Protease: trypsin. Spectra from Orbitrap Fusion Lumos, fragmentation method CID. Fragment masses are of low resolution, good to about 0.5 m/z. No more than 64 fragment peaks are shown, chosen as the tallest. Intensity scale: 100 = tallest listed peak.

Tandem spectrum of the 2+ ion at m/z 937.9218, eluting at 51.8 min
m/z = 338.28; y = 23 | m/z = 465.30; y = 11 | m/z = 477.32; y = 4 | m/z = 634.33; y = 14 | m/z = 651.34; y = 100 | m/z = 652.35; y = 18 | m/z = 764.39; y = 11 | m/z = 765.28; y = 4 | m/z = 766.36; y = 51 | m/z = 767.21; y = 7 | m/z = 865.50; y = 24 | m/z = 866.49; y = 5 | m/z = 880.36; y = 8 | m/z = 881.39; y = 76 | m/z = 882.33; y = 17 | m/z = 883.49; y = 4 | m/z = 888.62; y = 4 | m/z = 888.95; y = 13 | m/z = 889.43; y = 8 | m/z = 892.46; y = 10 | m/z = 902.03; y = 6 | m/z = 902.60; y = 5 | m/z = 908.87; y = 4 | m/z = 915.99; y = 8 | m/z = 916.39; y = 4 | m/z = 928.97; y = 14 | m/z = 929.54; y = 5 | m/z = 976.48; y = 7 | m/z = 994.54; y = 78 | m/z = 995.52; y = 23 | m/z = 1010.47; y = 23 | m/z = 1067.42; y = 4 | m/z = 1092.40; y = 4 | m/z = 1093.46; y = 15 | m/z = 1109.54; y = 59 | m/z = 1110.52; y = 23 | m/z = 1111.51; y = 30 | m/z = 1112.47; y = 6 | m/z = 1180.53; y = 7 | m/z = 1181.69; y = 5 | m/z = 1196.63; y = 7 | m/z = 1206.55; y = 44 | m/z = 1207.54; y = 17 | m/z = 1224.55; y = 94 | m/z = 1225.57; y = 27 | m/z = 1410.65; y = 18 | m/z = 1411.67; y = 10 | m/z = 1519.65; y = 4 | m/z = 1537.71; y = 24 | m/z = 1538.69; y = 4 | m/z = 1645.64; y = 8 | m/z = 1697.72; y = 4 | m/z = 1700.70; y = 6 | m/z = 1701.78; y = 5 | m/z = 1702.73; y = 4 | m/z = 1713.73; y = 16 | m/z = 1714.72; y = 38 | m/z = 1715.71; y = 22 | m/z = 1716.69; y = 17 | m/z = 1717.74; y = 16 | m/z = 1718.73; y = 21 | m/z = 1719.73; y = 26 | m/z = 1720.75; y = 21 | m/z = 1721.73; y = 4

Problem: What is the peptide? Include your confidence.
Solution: [TMTpro]-C[Carbamidomethyl]GEDDETIPSEYR [high, 99%]

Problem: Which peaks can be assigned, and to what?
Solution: 338.28 = y2; 764.39 = y6; 865.50 = y7; 994.54 = y8; 1109.54 = y9; 1224.55 = y10; 1410.65 = y12; 465.30 = b1; 766.36 = b4; 881.39 = b5; 1010.47 = b6; 1111.51 = b7; 1537.71 = b11; 1700.70 = b12; 976.48 = y8-H2O; 1093.46 = b7-H2O; 1206.55 = b8-H2O; 1519.65 = b11-H2O; 1196.63 = a8; 634.33 = y5-NH3 or b3-NH3; 651.34 = y5 or b3; 928.97 = precursor-H2O 2+; 765.28 = y6 iso1; 767.21 = b4 iso1; 866.49 = y7 iso1; 882.33 = b5 iso1; 995.52 = y8 iso1; 1110.52 = y9 iso1; 1112.47 = b7 iso1; 1225.57 = y10 iso1; 1411.67 = y12 iso1; 1538.69 = b11 iso1; 1701.78 = b12 iso1

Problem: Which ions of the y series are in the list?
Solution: y2, y6, y7, y8, y9, y10 and y12.

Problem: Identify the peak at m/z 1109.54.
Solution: mz=1109.54; ion=y9; description=the last 9 residues (DETIPSEYR), charge 1+

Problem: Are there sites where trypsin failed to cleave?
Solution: No missed cleavages.

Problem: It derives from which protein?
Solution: Calpastatin (CAST, P20810), residues 328 to 340.